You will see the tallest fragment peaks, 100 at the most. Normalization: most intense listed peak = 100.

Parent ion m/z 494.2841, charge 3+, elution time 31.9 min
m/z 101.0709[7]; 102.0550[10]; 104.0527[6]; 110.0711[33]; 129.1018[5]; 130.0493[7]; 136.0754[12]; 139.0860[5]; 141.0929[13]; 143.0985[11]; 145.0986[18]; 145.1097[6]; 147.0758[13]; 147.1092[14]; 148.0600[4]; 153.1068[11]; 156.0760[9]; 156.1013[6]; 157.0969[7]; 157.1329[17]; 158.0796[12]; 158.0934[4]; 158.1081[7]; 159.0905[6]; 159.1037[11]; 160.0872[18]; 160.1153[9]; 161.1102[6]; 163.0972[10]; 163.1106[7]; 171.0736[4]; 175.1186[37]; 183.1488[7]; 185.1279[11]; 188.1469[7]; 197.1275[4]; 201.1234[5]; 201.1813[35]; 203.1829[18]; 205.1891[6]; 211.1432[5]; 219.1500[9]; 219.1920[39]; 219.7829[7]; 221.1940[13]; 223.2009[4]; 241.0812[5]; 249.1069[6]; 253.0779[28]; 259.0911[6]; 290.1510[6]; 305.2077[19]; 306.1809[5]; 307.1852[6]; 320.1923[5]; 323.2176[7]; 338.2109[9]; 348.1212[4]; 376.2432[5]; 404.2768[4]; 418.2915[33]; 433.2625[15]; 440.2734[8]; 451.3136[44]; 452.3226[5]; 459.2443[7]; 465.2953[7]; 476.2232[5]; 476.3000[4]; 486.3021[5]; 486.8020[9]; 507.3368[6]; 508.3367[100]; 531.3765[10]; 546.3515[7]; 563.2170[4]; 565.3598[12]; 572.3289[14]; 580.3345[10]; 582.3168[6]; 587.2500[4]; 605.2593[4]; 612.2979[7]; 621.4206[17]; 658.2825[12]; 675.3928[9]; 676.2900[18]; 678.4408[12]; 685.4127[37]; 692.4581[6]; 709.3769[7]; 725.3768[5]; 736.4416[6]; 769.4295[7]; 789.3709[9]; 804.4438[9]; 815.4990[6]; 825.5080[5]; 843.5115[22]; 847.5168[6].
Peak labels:
| m/z | ion |
|---|---|
| 102.0550 | Imm-E |
| 104.0527 | Imm-M |
| 157.1329 | a2 |
| 185.1279 | b2 |
| 348.1212 | internal AEM(+15.99) |
| 451.3136 | y1 |
| 508.3367 | y2 |
| 587.2500 | b6-H2O |
| 605.2593 | b6 |
| 612.2979 | b7-CH4SO |
| 621.4206 | y3 |
| 658.2825 | b7-H2O |
| 676.2900 | b7 |
| 692.4581 | y4 |
| 725.3768 | b8-CH4SO |
| 789.3709 | b8 |
Shortlist:
1) LAEM(+15.99)GSAIALGK(+304.21): 0.99
Modified residues: oxidation on M4 and an iTRAQ 8-plex tag on K12; Formula: C57[13C]7H113N16[15N]O20S; Theoretical neutral mass: 1479.8274 Da; Share of listed intensity explained: 24%; Cleavages seen: 7 of 11; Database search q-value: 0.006

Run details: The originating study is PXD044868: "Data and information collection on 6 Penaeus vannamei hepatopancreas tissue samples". Species of origin: Penaeus vannamei. Experimental condition: material: hepatopancreas; treatment: white spot syndrome virus infection; time: 12 h post infection. For digestion, trypsin was used. The spectra were recorded on Q Exactive HF.